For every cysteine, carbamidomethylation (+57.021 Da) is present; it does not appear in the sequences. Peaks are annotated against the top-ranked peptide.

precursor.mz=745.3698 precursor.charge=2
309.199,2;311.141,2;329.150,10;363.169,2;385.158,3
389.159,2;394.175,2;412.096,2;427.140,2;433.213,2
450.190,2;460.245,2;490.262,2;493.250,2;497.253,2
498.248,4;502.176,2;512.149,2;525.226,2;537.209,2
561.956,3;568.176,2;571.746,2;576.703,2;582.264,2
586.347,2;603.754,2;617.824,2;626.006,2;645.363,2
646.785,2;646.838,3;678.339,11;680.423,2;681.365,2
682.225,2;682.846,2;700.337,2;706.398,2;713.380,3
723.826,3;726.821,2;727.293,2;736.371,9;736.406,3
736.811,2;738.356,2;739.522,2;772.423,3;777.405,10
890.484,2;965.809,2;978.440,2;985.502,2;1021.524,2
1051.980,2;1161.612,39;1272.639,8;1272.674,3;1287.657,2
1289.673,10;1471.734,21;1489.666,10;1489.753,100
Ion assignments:
m/z 311.141: b3-H2O
m/z 329.150: b3
m/z 582.264: b6-H2O
m/z 678.339: y5
m/z 736.371: parent-H2O^2+
m/z 777.405: y6
m/z 890.484: y7
m/z 1161.612: y10
m/z 1272.639: y11-NH3
m/z 1289.673: y11
m/z 1489.753: parent
Sequences that fit:
- EAQPSSIVDEMRK - 0.90
Elemental formula: C61H104N18O23S
Theoretical neutral mass: 1488.7242 Da
Precursor error: +0.5 ppm
Matched intensity: 60%
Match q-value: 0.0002
Measured neutral mass: 1488.725 Da
Residues whose order the peaks leave open: E1-A2, P4-S6, D9-K13

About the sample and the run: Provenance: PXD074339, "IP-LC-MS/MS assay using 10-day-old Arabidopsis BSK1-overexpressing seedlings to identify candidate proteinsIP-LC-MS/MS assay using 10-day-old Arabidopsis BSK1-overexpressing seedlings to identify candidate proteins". Biological source: Arabidopsis thaliana. Sample conditions: material: seedlings; time: 10 days; extract: anti-GFP immunoprecipitation. The proteins had been digested by trypsin. Data were collected with CID fragmentation on timsTOF Pro.